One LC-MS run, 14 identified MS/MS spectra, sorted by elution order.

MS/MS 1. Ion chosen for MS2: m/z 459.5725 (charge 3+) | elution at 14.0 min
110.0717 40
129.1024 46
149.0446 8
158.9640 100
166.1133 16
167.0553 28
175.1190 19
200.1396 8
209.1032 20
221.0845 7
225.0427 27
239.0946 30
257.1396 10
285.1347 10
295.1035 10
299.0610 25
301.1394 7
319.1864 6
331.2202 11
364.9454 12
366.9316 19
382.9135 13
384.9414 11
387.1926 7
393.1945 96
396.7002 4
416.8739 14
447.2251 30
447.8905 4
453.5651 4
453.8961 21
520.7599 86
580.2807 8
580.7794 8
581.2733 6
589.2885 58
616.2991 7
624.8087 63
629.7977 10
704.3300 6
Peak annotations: 175.1190 (y1 +R); 331.2202 (y2 +R); 166.1133 (y2++); 396.7002 (y7++); 447.2251 (y8++ +T); 520.7599 (y9++ +F); 589.2885 (y10++ +H); 393.1945 (y10+++); 624.8087 (y11++ +A); 416.8739 (y11+++); 200.1396 (b2 +KA); 704.3300 (y6-NH3); 580.2807 (y10-H2O++); 580.7794 (y10-NH3++); 616.2991 (y11-NH3++); 319.1864 (b3-H2O); 453.5651 (p-H2O+++); 453.8961 (p-NH3+++); 209.1032 (int(AH)); 257.1396 (int(HF-CO)); 285.1347 (int(HF)); 110.0717 (immonium H)
Shortlist:
#1 KAHFTASSSERR, 0.99
Intensity explained: 60%
Protein: Large ribosomal subunit protein uL24z (RPL26A, P51414)

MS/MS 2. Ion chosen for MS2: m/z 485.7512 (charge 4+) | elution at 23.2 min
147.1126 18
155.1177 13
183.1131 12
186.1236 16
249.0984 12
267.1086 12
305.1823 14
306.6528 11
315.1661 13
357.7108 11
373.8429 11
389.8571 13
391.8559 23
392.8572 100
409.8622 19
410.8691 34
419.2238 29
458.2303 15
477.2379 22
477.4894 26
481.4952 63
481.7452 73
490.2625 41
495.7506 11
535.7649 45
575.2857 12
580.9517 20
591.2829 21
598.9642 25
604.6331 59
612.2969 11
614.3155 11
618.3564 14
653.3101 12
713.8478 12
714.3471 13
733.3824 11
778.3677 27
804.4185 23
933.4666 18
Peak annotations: 147.1126 (y1 +K); 305.1823 (y3 +GT); 419.2238 (y4 +N); 490.2625 (y5 +A); 618.3564 (y6 +K); 733.3824 (y7 +D); 804.4185 (y8 +A); 933.4666 (y9 +E); 535.7649 (y10++ +H); 713.8478 (y13++ +DIQ); 778.3677 (y14++ +E); 580.9517 (y16+++ +GK); 604.6331 (y17+++ +A); 315.1661 (b6++); 458.2303 (y9-H2O++); 591.2829 (y11-NH3++); 183.1131 (b2-NH3); 612.2969 (b6-NH3); 306.6528 (b6-NH3++); 495.7506 (b9-NH3++); 653.3101 (b12-NH3++); 481.4952 (p-NH3++++); 186.1236 (int(GK)); 249.0984 (int(HE-H2O)); 267.1086 (int(HE)); 481.7452 (p-NH3++++ isotope); 714.3471 (y13++ isotope)
Shortlist:
#1 KAGKEDIQHEADKANGTK, 0.99
Intensity explained: 66%

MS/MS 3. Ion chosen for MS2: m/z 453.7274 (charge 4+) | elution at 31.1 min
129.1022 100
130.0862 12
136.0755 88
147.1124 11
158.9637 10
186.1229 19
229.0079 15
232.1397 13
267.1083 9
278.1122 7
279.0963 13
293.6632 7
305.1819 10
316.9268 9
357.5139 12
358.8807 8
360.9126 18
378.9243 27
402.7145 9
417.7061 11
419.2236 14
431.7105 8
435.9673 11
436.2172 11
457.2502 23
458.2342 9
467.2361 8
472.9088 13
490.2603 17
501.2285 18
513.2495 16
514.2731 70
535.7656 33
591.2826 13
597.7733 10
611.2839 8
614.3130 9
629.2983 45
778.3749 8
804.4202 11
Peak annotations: 147.1124 (y1 +K); 305.1819 (y3 +GT); 419.2236 (y4 +N); 490.2603 (y5 +A); 804.4202 (y8 +ADK); 402.7145 (y8++); 467.2361 (y9++ +E); 535.7656 (y10++ +H); 357.5139 (y10+++); 778.3749 (y14++); 435.9673 (y16++++ +GK); 501.2285 (b5); 614.3130 (b6 +I); 597.7733 (b11++); 129.1022 (y1-H2O); 130.0862 (y1-NH3); 458.2342 (y9-H2O++); 591.2826 (y11-NH3++); 431.7105 (b8-NH3++); 436.2172 (y16++++ isotope)
Shortlist:
#1 AGKEDIQHEADKANGTK, 0.99
Intensity explained: 44%

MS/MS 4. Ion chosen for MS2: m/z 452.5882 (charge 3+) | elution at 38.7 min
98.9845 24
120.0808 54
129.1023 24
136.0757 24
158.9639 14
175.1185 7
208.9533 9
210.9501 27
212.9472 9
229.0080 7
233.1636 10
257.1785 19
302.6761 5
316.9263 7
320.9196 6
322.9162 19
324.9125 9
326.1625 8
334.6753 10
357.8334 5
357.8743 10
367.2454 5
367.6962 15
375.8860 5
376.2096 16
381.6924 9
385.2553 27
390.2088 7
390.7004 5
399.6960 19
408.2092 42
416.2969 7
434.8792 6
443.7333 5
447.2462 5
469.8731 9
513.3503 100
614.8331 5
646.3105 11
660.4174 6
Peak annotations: 416.2969 (y3 +IRK); 513.3503 (y4 +P); 257.1785 (y4++); 660.4174 (y5 +F); 129.1023 (b2++ +KK); 367.2454 (int(PIR)); 120.0808 (immonium F); 136.0757 (immonium Y)
Shortlist:
#1 KKEM(+15.99)YFPIRK, 0.90
Intensity explained: 39%

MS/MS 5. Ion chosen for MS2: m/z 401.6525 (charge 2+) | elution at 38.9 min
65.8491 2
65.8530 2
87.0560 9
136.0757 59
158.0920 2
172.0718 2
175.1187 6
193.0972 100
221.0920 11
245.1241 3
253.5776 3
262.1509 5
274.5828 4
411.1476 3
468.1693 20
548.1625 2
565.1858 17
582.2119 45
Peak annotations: 175.1187 (y1 +R); 262.1509 (y2 +S); 411.1476 (y3 +C[+45.9877]); 468.1693 (y4 +G); 582.2119 (y5 +N); 221.0920 (b2 +GY); 158.0920 (y1-NH3); 245.1241 (y2-NH3); 565.1858 (y5-NH3); 193.0972 (a2); 172.0718 (int(NG)); 87.0560 (immonium N); 136.0757 (immonium Y)
Shortlist:
#1 GYNGC[+45.9877]SR, 0.90

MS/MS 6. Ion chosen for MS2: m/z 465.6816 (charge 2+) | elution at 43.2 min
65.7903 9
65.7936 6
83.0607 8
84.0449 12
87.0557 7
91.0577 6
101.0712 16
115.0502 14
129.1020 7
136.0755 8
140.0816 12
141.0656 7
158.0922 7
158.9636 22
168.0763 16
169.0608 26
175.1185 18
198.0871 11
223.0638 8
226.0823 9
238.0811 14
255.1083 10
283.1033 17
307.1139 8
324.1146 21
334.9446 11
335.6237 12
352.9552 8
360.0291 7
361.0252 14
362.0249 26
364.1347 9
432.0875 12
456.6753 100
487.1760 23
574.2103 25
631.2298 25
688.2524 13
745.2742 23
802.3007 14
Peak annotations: 175.1185 (y1 +R); 324.1146 (y2 +C[+45.9877]); 487.1760 (y3 +Y); 574.2103 (y4 +S); 631.2298 (y5 +G); 688.2524 (y6 +G); 745.2742 (y7 +G); 802.3007 (y8 +G); 307.1139 (y5-H2O++); 335.6237 (y6-H2O++); 364.1347 (y7-H2O++); 168.0763 (b2-H2O); 169.0608 (b2-NH3); 226.0823 (b3-NH3); 283.1033 (b4-NH3); 101.0712 (a1); 158.0922 (a2); 456.6753 (p-H2O++); 87.0557 (int(GG-CO)); 115.0502 (int(GG)); 84.0449 (immonium Q-NH3); 136.0755 (immonium Y)
Shortlist:
#1 QGGGGSYC[+45.9877]R, 0.90

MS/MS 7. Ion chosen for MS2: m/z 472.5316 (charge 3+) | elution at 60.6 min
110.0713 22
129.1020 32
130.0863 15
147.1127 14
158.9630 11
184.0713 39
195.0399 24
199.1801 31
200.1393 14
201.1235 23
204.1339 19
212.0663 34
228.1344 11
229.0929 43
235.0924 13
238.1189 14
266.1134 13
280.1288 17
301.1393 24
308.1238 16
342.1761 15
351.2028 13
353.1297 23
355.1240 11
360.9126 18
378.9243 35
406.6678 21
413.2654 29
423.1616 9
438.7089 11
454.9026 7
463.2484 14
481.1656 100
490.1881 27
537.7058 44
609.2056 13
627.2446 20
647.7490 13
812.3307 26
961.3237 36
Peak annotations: 147.1127 (y1 +K); 204.1339 (y2 +G); 353.1297 (y3 +C[+45.9877]); 490.1881 (y4 +H); 627.2446 (y5 +H); 812.3307 (y7 +GQ); 406.6678 (y7++); 961.3237 (y8 +C[+45.9877]); 481.1656 (y8++); 537.7058 (y9++ +I); 229.0929 (b2 +NN); 342.1761 (b3 +L); 129.1020 (y1-H2O); 130.0863 (y1-NH3); 212.0663 (b2-NH3); 200.1393 (int(NL-CO)); 228.1344 (int(NL)); 110.0713 (immonium H)
Shortlist:
#1 NNLIC[+45.9877]GQHHC[+45.9877]GK, 0.90

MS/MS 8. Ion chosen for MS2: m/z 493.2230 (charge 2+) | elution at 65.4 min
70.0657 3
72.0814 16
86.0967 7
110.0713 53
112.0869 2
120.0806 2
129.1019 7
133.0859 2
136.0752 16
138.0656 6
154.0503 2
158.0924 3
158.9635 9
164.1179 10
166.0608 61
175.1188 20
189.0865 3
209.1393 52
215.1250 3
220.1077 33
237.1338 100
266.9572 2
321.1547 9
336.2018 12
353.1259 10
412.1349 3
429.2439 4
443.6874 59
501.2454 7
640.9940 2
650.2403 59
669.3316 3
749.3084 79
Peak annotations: 175.1188 (y1 +R); 501.2454 (y3 +YY); 650.2403 (y4 +C[+45.9877]); 749.3084 (y5 +V); 443.6874 (y6++ +H); 237.1338 (b2 +VH); 336.2018 (b3 +V); 158.0924 (y1-NH3); 321.1547 (y2-NH3); 209.1393 (a2); 412.1349 (int(VC[+45.9877]Y)); 72.0814 (immonium V); 110.0713 (immonium H); 112.0869 (immonium R-NH3); 136.0752 (immonium Y)
Shortlist:
#1 VHVC[+45.9877]YYR, 0.90

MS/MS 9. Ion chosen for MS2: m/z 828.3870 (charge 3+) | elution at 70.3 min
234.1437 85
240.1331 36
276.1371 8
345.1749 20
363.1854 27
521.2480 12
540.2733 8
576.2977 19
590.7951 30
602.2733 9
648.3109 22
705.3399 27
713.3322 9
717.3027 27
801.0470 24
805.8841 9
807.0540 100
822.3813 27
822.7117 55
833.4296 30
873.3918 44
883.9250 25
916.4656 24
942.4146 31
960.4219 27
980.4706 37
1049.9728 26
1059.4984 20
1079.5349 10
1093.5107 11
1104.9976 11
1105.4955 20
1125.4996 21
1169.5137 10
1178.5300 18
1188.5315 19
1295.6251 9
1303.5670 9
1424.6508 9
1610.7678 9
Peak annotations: 234.1437 (y2 +SK); 363.1854 (y3 +E); 576.2977 (y5 +NV); 705.3399 (y6 +E); 833.4296 (y7 +K); 980.4706 (y8 +M(+15.99)); 1079.5349 (y9 +V); 540.2733 (y9++); 590.7951 (y10++ +T); 1295.6251 (y11 +D); 648.3109 (y11++); 1424.6508 (y12 +E); 1610.7678 (y14 +SV); 805.8841 (y14++); 883.9250 (y16++ +GV); 602.2733 (b5); 717.3027 (b6 +D); 873.3918 (b8 +GV); 960.4219 (b9 +S); 1059.4984 (b10 +V); 1188.5315 (b11 +E); 1303.5670 (b12 +D); 1125.4996 (b20++); 345.1749 (y3-H2O); 916.4656 (y8-CH4SO); 1104.9976 (y20-NH3++); 1169.5137 (y21-NH3++); 240.1331 (b2-H2O); 942.4146 (b9-H2O); 521.2480 (b10-H2O++); 807.0540 (p-CH4SO+++); 822.3813 (p-H2O+++); 822.7117 (p-NH3+++); 276.1371 (int(M(+15.99)K)); 1105.4955 (y20-NH3++ isotope)
Shortlist:
#1 KEQTDDGVSVEDTVM(+15.99)KENVESK, 0.99
Intensity explained: 91%

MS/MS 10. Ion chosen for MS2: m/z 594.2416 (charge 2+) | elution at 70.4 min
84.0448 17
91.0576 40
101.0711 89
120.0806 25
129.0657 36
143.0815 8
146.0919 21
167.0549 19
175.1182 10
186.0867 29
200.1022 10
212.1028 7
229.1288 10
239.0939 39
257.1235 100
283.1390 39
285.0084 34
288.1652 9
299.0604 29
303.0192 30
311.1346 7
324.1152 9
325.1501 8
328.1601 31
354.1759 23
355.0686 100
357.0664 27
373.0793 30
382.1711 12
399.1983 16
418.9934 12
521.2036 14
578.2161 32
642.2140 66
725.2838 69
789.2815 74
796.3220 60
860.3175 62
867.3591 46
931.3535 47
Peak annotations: 175.1182 (y1 +R); 324.1152 (y2 +C[+45.9877]); 642.2140 (y5 +GNM[+15.9949]); 789.2815 (y6 +F); 860.3175 (y7 +A); 931.3535 (y8 +A); 129.0657 (b2 +AG); 257.1235 (b3 +Q); 328.1601 (b4 +A); 399.1983 (b5 +A); 578.2161 (y5-CH4SO); 725.2838 (y6-CH4SO); 796.3220 (y7-CH4SO); 867.3591 (y8-CH4SO); 311.1346 (b4-NH3); 382.1711 (b5-NH3); 101.0711 (a2); 229.1288 (a3); 143.0815 (int(AA)); 186.0867 (int(GQ)); 200.1022 (int(QA)); 84.0448 (immonium Q-NH3); 120.0806 (immonium F)
Shortlist:
#1 AGQAAFGNM[+15.9949]C[+45.9877]R, 0.90

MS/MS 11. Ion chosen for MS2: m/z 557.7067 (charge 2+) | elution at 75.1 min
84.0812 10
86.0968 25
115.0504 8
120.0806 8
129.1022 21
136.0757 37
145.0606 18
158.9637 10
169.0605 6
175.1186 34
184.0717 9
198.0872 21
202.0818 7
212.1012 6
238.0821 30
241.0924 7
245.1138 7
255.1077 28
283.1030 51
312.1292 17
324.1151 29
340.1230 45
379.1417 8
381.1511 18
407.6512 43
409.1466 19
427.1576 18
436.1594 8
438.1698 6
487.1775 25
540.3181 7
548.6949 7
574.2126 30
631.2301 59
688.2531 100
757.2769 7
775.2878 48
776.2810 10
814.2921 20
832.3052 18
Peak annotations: 175.1186 (y1 +R); 324.1151 (y2 +C[+45.9877]); 487.1775 (y3 +Y); 574.2126 (y4 +S); 631.2301 (y5 +G); 688.2531 (y6 +G); 775.2878 (y7 +S); 832.3052 (y8 +G); 169.0605 (b2 +[-17.0265]-QG); 283.1030 (b4 +GG); 340.1230 (b5 +G); 427.1576 (b6 +S); 757.2769 (y7-H2O); 379.1417 (y7-H2O++); 814.2921 (y8-H2O); 407.6512 (y8-H2O++); 436.1594 (y9-H2O++); 409.1466 (b6-H2O); 198.0872 (a3); 255.1077 (a4); 312.1292 (a5); 548.6949 (p-H2O++); 115.0504 (int(GG)); 145.0606 (int(GS)); 184.0717 (int(GGS-H2O)); 202.0818 (int(GGS)); 136.0757 (immonium Y)
Shortlist:
#1 [-17.0265]-QGGGGSGGSYC[+45.9877]R, 0.90

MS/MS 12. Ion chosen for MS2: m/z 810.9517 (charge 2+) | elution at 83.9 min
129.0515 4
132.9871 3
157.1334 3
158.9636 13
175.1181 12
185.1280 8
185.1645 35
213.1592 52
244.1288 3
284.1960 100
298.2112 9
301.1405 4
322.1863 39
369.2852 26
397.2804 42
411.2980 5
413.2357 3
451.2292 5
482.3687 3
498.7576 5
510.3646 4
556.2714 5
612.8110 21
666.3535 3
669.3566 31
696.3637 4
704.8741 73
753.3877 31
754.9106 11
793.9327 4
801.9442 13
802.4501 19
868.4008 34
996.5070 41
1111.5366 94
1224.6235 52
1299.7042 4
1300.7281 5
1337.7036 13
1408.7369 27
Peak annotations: 175.1181 (y1 +R); 322.1863 (y2 +F); 451.2292 (y3 +E); 666.3535 (y5 +SK); 753.3877 (y6 +S); 996.5070 (y8 +KD); 498.7576 (y8++); 1111.5366 (y9 +D); 556.2714 (y9++); 1224.6235 (y10 +I); 612.8110 (y10++); 1337.7036 (y11 +L); 669.3566 (y11++); 1408.7369 (y12 +A); 704.8741 (y12++); 213.1592 (b2 +LV); 284.1960 (b3 +A); 397.2804 (b4 +L); 510.3646 (b5 +I); 1299.7042 (b12); 696.3637 (y12-NH3++); 185.1645 (a2); 369.2852 (a4); 482.3687 (a5); 801.9442 (p-H2O++); 157.1334 (int(AL-CO)); 185.1280 (int(AL)); 244.1288 (int(DK)); 298.2112 (int(ALI)); 413.2357 (int(ALID)); 802.4501 (p-H2O++ isotope)
Shortlist:
#1 LVALIDKDSSKEFR, 0.99
Intensity explained: 90%

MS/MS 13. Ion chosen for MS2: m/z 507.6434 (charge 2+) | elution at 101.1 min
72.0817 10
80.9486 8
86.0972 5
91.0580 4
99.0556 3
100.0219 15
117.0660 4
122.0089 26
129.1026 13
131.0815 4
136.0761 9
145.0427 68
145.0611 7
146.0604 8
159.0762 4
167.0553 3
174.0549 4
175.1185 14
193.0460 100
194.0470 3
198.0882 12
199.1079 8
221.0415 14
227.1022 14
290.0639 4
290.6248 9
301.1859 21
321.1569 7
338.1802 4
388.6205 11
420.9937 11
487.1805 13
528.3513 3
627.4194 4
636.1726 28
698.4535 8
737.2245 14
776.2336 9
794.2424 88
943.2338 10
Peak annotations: 175.1185 (y1 +R); 338.1802 (y2 +Y); 487.1805 (y3 +C[+45.9877]); 636.1726 (y4 +C[+45.9877]); 737.2245 (y5 +T); 794.2424 (y6 +G); 943.2338 (y7 +C[+45.9877]); 221.0415 (b2 +AC[+45.9877]); 321.1569 (y2-NH3); 776.2336 (y6-H2O); 388.6205 (y6-H2O++); 193.0460 (a2); 131.0815 (int(GT-CO)); 159.0762 (int(GT)); 136.0761 (immonium Y); 194.0470 (a2 isotope)
Shortlist:
#1 AC[+45.9877]GTC[+45.9877]C[+45.9877]YR, 0.90

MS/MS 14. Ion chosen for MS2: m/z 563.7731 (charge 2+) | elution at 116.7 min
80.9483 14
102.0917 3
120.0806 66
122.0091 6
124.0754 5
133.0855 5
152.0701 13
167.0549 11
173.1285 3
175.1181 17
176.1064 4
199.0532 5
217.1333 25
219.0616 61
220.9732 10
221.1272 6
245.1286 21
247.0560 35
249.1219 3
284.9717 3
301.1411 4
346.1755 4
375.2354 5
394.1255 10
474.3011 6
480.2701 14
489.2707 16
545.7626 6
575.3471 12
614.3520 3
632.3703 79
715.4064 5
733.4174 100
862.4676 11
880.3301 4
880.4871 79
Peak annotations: 175.1181 (y1 +R); 375.2354 (y3 +SI); 474.3011 (y4 +V); 575.3471 (y5 +T); 632.3703 (y6 +G); 733.4174 (y7 +T); 880.4871 (y8 +F); 489.2707 (y9++ +P); 247.0560 (b2 +C[+45.9877]P); 394.1255 (b3 +F); 715.4064 (y7-H2O); 862.4676 (y8-H2O); 480.2701 (y9-H2O++); 122.0091 (a1); 219.0616 (a2); 217.1333 (int(PF-CO)); 221.1272 (int(FT-CO)); 245.1286 (int(PF)); 249.1219 (int(FT)); 346.1755 (int(PFT)); 120.0806 (immonium F)
Shortlist:
#1 C[+45.9877]PFTGTVSIR, 0.90

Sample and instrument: Sample from Arabidopsis thaliana. Conditions of this sample: material: seedling nuclei; time: 10 days old; genotype: DEK3 T313D-GFP (phospho-mimic); treatment: GFP immunoprecipitation; extract: anti-GFP pull-down of cross-linked nuclear extract. Peptides were produced with trypsin as the protease. Precursors were fragmented using HCD; instrument: Q Exactive.